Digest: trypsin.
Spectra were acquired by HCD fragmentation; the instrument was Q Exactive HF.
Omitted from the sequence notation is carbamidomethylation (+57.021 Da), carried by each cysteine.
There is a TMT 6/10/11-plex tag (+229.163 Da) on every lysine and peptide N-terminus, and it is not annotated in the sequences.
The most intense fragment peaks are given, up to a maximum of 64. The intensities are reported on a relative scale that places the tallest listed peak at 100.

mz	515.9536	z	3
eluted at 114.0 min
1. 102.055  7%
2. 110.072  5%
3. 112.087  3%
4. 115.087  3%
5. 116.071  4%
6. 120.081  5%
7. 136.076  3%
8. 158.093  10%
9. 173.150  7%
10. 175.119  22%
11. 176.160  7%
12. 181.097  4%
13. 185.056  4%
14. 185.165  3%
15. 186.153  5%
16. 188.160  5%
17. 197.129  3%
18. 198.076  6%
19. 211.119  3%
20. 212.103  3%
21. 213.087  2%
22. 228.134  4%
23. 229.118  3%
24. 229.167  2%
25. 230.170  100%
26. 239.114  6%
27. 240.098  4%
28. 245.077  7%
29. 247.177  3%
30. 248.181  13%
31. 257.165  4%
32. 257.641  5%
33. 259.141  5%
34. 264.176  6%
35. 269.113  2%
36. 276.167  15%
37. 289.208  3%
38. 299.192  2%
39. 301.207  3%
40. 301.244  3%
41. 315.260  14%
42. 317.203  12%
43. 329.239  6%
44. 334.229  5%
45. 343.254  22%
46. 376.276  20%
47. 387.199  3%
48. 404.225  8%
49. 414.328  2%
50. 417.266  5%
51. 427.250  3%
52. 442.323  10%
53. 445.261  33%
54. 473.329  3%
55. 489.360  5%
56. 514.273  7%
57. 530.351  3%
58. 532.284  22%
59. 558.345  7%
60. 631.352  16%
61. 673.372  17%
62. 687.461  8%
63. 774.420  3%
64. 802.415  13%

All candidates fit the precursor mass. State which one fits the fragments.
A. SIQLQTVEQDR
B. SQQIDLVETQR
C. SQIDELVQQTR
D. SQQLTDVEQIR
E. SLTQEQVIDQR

Best fit: C
Looking at matched b and y ions, we get 3 for A, 4 for B, 10 for C, 3 for D and 2 for E.

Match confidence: 99%
Peak identities: 102.055 imm. E, 112.087 imm. R-NH3, 158.093 y1-NH3, 175.119 y1, 230.170 tag ion, 257.641 y4-H2O++, 259.141 y2-NH3, 276.167 y2, 289.208 a1, 317.203 b1, 387.199 y3-NH3, 404.225 y3, 417.266 a2, 427.250 b2-H2O, 445.261 b2, 514.273 y4-H2O, 530.351 a3, 532.284 y4, 558.345 b3, 631.352 y5, 673.372 b4, 774.420 a5, 802.415 b5